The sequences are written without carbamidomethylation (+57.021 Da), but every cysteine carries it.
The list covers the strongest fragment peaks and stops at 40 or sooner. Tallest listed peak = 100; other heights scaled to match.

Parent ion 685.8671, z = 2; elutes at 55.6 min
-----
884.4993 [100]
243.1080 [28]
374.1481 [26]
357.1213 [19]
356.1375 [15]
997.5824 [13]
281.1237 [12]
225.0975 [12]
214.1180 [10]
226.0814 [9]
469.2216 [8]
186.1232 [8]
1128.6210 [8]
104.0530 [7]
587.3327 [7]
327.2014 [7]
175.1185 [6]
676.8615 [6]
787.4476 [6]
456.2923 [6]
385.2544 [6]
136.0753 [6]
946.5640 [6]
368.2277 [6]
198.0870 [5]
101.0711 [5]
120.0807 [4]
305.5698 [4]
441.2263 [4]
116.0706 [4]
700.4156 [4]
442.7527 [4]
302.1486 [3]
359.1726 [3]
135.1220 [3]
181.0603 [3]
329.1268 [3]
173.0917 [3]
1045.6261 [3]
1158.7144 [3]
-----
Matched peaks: a1+ (101.0711), M immonium (104.0530), y1+ (175.1185), b2-H2O+ (225.0975), b2-NH3+ (226.0814), b2+ (243.1080), b3-H2O+ (356.1375), b3-NH3+ (357.1213), NML internal (359.1726), y3-NH3+ (368.2277), b3+ (374.1481), y3+ (385.2544), y8++ (442.7527), y4+ (456.2923), b4-H2O+ (469.2216), y5+ (587.3327), parent-H2O++ (676.8615), y6+ (700.4156), y7+ (787.4476), y8+ (884.4993), y9+ (997.5824), y10+ (1128.6210)
Sequences that fit:
- QNMLPSLMAPLR, probability 99%
Modifications: none | Monoisotopic mass: 1369.7210 Da | Mass error: -1.0 ppm | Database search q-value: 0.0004 | Species: Mus musculus | Observed mass: 1369.720 Da | Cleavage: one end was not made by the enzyme | Stretches of unproven order: Q1-N2, P10-L11

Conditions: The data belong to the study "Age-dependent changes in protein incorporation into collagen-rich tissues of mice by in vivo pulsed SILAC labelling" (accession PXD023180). Source species: Mus musculus. Male mice were fed a heavy-lysine SILAC diet for 3-week pulses at different ages (weaning to 7 weeks, with or without a 3-week light chase; 12–15 weeks; 42–45 weeks). The study measured new protein incorporation into cartilage, bone, skin and plasma to follow proteome turnover during skeletal growth and ageing. Sample details: treatment: pulsed SILAC heavy lysine diet. The proteins had been digested by trypsin. The spectra were recorded with HCD fragmentation.